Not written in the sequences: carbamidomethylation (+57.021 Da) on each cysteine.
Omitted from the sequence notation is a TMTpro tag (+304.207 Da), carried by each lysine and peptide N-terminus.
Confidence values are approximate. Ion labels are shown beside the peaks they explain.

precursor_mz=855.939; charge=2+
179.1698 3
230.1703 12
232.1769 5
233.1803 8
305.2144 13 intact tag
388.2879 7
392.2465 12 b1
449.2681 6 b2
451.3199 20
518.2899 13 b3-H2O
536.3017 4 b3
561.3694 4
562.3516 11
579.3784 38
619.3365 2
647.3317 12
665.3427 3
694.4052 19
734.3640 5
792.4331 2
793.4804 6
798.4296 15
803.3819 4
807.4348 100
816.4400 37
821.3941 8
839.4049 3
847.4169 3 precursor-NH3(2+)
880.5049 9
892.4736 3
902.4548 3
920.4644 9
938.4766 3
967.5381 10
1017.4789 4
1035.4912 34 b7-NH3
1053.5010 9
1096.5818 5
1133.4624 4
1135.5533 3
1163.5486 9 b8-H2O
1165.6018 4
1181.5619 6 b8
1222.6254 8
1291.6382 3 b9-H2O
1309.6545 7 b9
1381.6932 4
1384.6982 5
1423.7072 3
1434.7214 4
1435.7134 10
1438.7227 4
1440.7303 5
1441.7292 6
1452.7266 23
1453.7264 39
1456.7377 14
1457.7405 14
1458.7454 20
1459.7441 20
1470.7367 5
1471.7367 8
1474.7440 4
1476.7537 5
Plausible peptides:
1. SGSIQQM(+15.99)EQLNR (90%)
Bonds covered: 5 of 11 | From protein: E3 ubiquitin-protein ligase HECW1 (HECW1, Q76N89) | Organism: Homo sapiens | Precursor neutral mass: 1709.863 Da

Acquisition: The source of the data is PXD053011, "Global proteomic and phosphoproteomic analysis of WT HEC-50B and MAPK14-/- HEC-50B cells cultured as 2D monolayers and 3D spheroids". The biological source of the sample is Homo sapiens. Conditions of this sample: strain: HEC-50B; material: cells; time: 12 days culture; extract: phosphopeptides (Fe-NTA enrichment); mixed conditions: wild type and MAPK14 knockout, 2D monolayer and 3D spheroid; fraction: 1. Proteolytic enzyme: trypsin. Setup: Orbitrap Exploris 480, HCD.